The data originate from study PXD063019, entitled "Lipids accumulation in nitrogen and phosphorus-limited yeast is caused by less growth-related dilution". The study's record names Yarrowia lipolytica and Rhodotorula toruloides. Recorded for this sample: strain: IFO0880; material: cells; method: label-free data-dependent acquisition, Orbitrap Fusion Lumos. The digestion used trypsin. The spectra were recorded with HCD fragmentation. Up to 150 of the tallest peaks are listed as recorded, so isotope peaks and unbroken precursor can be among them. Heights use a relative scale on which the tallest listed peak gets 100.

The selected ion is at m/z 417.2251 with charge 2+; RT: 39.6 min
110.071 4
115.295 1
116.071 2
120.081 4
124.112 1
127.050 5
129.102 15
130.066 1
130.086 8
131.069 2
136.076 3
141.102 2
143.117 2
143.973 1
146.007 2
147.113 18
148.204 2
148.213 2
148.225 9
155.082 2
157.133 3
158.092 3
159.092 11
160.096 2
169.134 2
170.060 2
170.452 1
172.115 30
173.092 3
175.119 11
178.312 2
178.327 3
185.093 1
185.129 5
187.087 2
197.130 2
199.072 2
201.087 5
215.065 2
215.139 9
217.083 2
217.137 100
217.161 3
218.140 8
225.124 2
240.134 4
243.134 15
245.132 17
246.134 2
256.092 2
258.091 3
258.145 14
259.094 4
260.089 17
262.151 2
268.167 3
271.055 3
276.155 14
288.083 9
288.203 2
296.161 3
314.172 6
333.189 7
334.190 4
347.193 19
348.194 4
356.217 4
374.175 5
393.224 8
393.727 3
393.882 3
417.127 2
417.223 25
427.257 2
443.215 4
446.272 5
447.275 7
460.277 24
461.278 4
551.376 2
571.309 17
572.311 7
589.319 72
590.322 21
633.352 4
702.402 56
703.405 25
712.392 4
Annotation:
147.113  y1
276.155  y2
347.193  y3
460.277  y4
589.319  y5
702.402  y6
245.132  b2
374.175  b3
129.102  y1-H2O
130.086  y1-NH3
258.145  y2-H2O
571.309  y5-H2O
217.137  a2
417.223  p(2+)
157.133  int LA-CO
173.092  int AE-CO
185.129  int LA
201.087  int AE
215.139  int LE-CO
225.124  int LE-H2O
243.134  int LE
296.161  int ELA-H2O
314.172  int ELA
356.217  int LEL
427.257  int LELA
443.215  int ELAE
218.140  a2 isotope
246.134  b2 isotope
348.194  y3 isotope
461.278  y4 isotope
572.311  y5-H2O isotope
590.322  y5 isotope
703.405  y6 isotope
Assignment: MLELAEK
Chance of being right: 0.99
Competing matches: -
Formula: C36H64N8O12S
Error: -1.0 ppm
Matched intensity: 71%
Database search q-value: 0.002
Peptide ends: one end was not made by the enzyme
Order not shown by the fragments: none